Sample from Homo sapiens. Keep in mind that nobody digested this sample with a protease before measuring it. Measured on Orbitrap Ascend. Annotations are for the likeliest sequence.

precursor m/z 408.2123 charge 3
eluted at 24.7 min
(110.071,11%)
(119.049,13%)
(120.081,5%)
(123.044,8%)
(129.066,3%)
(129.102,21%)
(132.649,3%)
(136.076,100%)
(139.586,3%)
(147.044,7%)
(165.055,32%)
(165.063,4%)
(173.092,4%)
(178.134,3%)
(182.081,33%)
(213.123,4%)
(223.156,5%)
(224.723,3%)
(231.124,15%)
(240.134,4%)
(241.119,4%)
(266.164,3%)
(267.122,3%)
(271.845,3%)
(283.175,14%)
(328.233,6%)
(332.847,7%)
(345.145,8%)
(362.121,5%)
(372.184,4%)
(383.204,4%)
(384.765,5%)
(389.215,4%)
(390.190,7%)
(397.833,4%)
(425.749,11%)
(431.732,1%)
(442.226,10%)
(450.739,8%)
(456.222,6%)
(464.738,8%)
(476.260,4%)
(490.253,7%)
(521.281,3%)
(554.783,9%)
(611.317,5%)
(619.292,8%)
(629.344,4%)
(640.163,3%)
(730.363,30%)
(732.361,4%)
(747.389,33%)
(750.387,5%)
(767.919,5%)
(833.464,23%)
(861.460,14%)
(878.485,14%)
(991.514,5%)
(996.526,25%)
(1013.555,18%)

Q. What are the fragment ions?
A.
- y1, 182.081
- y2, 345.145
- b3, 372.184
- b6 2+, 383.204
- b7, 878.485
- b8 2+, 521.281
- b2-H2O, 240.134
- b2-NH3, 241.119
- b5-NH3, 611.317
- b6-H2O, 747.389
- b7-NH3, 861.460
- H immonium, 110.071
- Y immonium, 136.076

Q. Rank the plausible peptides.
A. KENQKHIYY [99%]